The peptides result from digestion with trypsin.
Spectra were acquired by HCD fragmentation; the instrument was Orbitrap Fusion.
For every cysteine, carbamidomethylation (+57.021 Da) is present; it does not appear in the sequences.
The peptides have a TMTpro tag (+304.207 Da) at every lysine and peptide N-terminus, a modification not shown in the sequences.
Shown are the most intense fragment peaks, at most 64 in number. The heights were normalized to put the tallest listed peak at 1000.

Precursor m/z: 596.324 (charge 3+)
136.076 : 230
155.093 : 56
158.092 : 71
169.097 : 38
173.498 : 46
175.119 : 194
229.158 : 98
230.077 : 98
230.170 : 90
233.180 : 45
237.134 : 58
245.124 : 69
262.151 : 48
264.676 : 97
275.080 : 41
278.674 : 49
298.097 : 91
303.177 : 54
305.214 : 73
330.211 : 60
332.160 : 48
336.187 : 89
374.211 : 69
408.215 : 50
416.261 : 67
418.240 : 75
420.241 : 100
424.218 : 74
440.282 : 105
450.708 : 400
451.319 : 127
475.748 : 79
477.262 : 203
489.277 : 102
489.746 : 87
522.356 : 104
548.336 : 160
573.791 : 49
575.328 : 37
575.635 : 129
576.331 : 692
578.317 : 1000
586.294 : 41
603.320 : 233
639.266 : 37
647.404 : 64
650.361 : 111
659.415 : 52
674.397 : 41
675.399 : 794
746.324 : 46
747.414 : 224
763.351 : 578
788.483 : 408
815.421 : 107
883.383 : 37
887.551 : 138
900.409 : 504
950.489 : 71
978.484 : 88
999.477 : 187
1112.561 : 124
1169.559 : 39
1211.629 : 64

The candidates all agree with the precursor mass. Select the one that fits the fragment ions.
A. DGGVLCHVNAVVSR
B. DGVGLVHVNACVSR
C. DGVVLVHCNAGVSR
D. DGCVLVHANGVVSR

DGVVLVHCNAGVSR (C).

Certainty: 99%
What each peak is: 175.12 y_1 | 262.15 y_2 | 418.24 y_4 | 489.28 y_5 | 603.32 y_6 | 763.35 y_7 | 900.41 y_8 | 450.71 y_8++ | 999.48 y_9 | 1112.56 y_10 | 1211.63 y_11 | 420.24 b_1 | 477.26 b_2 | 576.33 b_3 | 675.40 b_4 | 788.48 b_5 | 887.55 b_6 | 158.09 y_1-NH3 | 245.12 y_2-NH3 | 586.29 y_6-NH3 | 746.32 y_7-NH3 | 883.38 y_8-NH3 | 548.34 a_3 | 647.40 a_4 | 237.13 internal-VH | 275.08 internal-CN | 298.10 internal-HC | 305.21 intact tag